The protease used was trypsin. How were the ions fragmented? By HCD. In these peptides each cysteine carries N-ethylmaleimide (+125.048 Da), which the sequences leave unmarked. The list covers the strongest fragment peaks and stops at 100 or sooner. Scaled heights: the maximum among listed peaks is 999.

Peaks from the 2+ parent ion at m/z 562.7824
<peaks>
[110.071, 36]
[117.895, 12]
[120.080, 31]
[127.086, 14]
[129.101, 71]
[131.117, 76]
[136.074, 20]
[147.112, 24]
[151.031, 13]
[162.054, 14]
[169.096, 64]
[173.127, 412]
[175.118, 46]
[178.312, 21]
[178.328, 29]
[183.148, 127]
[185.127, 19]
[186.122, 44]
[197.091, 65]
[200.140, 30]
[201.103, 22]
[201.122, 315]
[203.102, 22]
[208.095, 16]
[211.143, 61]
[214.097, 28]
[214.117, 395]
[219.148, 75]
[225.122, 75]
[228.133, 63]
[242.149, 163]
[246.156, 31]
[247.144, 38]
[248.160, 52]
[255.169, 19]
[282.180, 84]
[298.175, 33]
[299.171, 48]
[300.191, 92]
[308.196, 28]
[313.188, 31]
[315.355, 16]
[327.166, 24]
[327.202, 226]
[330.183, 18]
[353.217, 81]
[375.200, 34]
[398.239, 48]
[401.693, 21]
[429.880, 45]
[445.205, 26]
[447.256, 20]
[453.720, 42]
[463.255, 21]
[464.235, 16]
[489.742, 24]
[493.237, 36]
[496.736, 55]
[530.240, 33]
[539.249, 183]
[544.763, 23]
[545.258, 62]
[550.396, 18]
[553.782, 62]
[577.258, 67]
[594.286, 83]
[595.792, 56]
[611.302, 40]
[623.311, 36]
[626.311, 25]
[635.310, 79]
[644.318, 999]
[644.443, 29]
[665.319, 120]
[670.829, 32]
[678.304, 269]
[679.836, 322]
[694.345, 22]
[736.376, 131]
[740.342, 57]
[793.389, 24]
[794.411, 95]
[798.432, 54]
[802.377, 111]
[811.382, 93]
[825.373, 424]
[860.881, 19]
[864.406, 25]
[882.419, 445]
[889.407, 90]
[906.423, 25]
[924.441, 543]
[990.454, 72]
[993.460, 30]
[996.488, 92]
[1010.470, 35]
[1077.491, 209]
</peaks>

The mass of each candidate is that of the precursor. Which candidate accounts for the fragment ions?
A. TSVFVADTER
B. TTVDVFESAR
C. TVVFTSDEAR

Result: C, TVVFTSDEAR.

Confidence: 99%
What each peak is: F immonium = 120.08; a2 = 173.13; y1 = 175.12; b2 = 201.12; y2 = 246.16; b3-H2O = 282.18; b3 = 300.19; y3 = 375.20; b4 = 447.26; y8-H2O++ = 453.72; p-H2O++ = 553.78; y5 = 577.26; y6 = 678.30; y7 = 825.37; y8-H2O = 906.42; y8 = 924.44